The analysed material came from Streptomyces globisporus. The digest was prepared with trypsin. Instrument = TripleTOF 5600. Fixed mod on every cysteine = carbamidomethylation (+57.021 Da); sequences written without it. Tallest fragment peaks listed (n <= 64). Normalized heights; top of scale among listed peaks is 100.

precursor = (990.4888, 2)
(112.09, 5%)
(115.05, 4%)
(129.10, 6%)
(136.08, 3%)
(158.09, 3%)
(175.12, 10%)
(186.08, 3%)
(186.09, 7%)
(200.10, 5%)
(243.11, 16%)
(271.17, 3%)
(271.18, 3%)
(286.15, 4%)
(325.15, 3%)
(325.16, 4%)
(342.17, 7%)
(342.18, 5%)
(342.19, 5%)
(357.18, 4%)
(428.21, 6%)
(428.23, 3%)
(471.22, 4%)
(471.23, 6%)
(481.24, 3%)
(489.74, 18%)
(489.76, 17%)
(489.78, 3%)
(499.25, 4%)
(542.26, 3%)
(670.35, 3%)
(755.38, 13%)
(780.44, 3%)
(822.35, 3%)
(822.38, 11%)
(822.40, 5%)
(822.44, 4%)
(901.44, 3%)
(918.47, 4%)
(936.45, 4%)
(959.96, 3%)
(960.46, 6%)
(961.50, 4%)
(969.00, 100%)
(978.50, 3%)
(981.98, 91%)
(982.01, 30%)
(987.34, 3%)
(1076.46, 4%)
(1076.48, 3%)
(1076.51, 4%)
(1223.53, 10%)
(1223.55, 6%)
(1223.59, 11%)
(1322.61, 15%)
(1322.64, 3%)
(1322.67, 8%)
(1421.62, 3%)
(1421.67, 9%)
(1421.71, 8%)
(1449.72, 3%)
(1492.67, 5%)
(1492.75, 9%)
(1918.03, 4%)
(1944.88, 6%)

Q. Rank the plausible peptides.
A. [+43.0058]-AAGVEAVVFDRGGNQYAGR [good]

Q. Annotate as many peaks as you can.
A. {"981.98": "precursor-NH3(2+)", "489.74": "y9(2+)", "243.11": "b3", "1322.61": "y12-NH3", "755.38": "y14(2+)", "822.38": "y8", "175.12": "y1", "1492.75": "y14-NH3", "1421.71": "y13-NH3", "186.09": "b2", "1223.55": "y11-NH3", "342.18": "b4", "112.09": "immonium R-NH3", "357.18": "int AGVE", "115.05": "b1", "286.15": "y3-NH3", "471.22": "b5", "978.50": "y9", "1076.48": "y10-NH3", "542.26": "b6", "136.08": "immonium Y", "481.24": "y9-NH3(2+)"}